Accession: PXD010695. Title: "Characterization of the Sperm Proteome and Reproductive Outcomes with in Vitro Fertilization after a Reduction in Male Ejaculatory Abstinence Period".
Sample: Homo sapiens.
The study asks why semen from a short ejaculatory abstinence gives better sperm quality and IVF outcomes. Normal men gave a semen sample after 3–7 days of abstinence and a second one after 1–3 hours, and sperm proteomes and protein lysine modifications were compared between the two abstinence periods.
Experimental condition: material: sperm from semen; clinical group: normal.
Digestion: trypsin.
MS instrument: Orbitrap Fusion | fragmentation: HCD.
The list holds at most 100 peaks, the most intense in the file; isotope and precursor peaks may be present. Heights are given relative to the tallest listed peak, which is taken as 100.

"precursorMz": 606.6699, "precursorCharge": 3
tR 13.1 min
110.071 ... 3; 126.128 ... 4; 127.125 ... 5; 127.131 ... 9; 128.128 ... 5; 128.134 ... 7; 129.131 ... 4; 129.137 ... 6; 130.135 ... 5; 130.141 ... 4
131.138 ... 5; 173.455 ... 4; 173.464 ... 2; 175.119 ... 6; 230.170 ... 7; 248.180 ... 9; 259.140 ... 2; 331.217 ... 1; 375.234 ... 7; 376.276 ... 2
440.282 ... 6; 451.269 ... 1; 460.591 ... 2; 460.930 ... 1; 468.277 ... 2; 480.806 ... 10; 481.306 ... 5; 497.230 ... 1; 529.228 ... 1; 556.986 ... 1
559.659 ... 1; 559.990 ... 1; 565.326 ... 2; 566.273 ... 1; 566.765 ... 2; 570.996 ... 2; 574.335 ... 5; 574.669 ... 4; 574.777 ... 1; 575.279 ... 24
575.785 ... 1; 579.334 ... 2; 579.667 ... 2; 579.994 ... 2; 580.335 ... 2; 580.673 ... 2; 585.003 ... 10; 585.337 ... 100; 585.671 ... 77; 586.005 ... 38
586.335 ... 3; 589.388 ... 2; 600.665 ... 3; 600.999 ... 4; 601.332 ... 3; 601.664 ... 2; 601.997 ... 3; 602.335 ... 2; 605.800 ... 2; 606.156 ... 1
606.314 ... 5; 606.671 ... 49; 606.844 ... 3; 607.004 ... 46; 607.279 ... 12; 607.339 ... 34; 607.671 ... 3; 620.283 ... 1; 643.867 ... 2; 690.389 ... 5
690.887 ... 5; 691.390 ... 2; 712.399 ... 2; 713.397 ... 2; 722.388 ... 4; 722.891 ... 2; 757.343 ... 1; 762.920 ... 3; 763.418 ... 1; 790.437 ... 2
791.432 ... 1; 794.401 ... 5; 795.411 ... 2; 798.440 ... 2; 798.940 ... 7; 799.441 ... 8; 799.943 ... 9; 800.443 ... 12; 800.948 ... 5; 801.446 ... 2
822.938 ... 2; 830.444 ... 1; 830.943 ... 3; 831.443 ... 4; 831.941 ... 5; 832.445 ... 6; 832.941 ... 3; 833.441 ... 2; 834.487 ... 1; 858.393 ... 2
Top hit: (tmt)-THM(ox)QDLK(tmt)DVTR
Confidence: 95%
Runners-up: -
Elemental formula: C71[13C]8H134N20[15N]2O24S | Monoisotopic mass: 1816.9871 Da | Mass error: +0.4 ppm | Intensity explained: 69% | Cleavages seen: 5 of 10 | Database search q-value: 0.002 | Protein match: Septin-4 (SEPTIN4, O43236) | Organism: Homo sapiens | Measured neutral mass: 1816.988 Da | Residues the ladder does not order: M3-D5, L6-D8, V9-T10
Assignments: 175.119 (y1), 375.234 (y3), 480.806 (y6 2+), 331.217 (b1), 468.277 (b2), 858.393 (b5), 722.388 (b8 2+), 259.140 (y2-NH3), 794.401 (b5-CH4SO), 762.920 (b9-H2O 2+), 440.282 (a2), 585.337 (p-CH4SO 3+), 600.665 (p-H2O 3+), 600.999 (p-NH3 3+), 606.671 (p 3+), 110.071 (immonium H), 230.170 (intact tag), 126.128 (tag reporter), 127.125 (tag reporter), 127.131 (tag reporter), 128.128 (tag reporter), 128.134 (tag reporter), 129.131 (tag reporter), 129.137 (tag reporter), 130.135 (tag reporter), 130.141 (tag reporter), 131.138 (tag reporter), 481.306 (y6 2+ iso1), 585.671 (p-CH4SO 3+ iso1), 586.005 (p-CH4SO 3+ iso2), 586.335 (p-CH4SO 3+ iso3), 601.332 (p-NH3 3+ iso1), 601.664 (p-NH3 3+ iso2), 601.997 (p-NH3 3+ iso3), 607.004 (p 3+ iso1), 607.339 (p 3+ iso2), 607.671 (p 3+ iso3), 722.891 (b8 2+ iso1), 763.418 (b9-H2O 2+ iso1), 795.411 (b5-CH4SO iso1)